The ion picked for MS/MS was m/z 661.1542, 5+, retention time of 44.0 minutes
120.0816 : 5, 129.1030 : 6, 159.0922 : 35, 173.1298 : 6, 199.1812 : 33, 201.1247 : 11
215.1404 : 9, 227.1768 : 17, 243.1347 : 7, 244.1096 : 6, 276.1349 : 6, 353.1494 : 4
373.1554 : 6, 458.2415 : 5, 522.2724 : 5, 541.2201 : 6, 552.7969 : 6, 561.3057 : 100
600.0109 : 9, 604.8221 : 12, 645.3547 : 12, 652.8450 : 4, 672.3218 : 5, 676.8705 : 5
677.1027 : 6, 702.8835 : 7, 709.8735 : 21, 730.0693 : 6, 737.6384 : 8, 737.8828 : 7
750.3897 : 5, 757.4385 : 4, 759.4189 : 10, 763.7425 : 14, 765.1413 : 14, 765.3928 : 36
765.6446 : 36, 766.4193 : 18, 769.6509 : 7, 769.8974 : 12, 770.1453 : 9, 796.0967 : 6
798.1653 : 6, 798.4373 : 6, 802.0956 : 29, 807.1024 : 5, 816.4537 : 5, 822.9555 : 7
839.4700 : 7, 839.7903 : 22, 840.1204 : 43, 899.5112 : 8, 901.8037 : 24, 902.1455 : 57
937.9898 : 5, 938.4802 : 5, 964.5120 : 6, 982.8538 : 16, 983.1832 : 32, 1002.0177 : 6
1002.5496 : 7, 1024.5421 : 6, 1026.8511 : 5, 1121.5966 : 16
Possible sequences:
#1 ILEGWWLDTGKKDDILEANRVVLDEFAR	high
Formula: C150H233N39O45; Calculated monoisotopic mass: 3300.7143 Da; Error: +6.2 ppm; Share of listed intensity explained: 48%; Backbone bonds with an ion: 15 of 27; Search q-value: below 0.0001; Observed mass: 3300.735 Da
Annotated peaks: 120.0816: Imm-F | 159.0922: Imm-W | 199.1812: a2 | 227.1768: b2 | 373.1554: internal EGW | 522.2724: y4 | 645.3547: y11++ | 709.8735: y12++ | 730.0693: y19+++ | 750.3897: y6 | 763.7425: y20+++ | 766.4193: y13++ | 802.0956: y21+++ | 822.9555: y14++ | 839.7903: y22+++ | 840.1204: y22+++ isotope | 901.8037: y23+++ | 902.1455: y23+++ isotope | 937.9898: y16++ | 982.8538: y25+++ | 983.1832: y25+++ isotope | 1002.0177: y17++

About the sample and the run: In terms of species, the sample is from Desulfofundulus sp. TPOSR. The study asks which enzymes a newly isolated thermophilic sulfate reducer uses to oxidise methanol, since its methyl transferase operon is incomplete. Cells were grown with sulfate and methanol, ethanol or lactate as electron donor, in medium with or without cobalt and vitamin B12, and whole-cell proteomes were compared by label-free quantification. Conditions of this sample: strain: TPOSR (DSM 110707); genome: GCF_011393055.1; material: cells; treatment: lactate (20 mM) as electron donor; time: mid-exponential phase. Digestion of the proteins employed trypsin. The instrument was Orbitrap Exploris 480, and the fragmentation method was HCD.